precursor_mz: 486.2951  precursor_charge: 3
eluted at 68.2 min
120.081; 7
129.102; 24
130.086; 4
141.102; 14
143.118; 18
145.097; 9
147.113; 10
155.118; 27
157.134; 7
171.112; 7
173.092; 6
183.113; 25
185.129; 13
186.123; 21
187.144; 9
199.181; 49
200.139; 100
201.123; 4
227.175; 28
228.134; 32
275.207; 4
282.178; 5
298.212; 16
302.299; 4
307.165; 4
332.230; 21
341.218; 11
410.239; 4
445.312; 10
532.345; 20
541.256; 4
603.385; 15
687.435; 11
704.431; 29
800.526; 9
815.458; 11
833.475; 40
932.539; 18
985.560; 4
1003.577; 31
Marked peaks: 129.102: y1-H2O | 130.086: y1-NH3 | 143.118: int(AV-CO) | 145.097: int(TA-CO) | 147.113: y1 | 157.134: int(IA-CO) | 171.112: int(AV) | 173.092: int(TA) | 183.113: int(SL-H2O) | 185.129: int(IA) | 186.123: int(GK) | 199.181: int(IL-CO) | 200.139: a2 | 201.123: int(SL) | 227.175: int(IL) | 228.134: b2 | 275.207: y2 | 298.212: int(LIA) | 332.230: y3 | 341.218: b3 | 445.312: y4 | 532.345: y5 | 603.385: y6 | 704.431: y7 | 815.458: y8-H2O | 833.475: y8 | 932.539: y9 | 985.560: y10-H2O | 1003.577: y10
Sequences that fit:
- NILIAVETASLGKK (0.50)
- NILIAVETASIGKK (0.50)
The sequence fits with Ile and with Leu.
Measured neutral mass: 1455.863 Da

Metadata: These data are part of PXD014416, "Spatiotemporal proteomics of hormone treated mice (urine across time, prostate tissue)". organism=Mus musculus. Conditions of this sample: material: prostate; treatment: untreated; time: 8 weeks. Digestion enzyme: trypsin. Peptides were fragmented with HCD and the spectra were recorded on Q Exactive.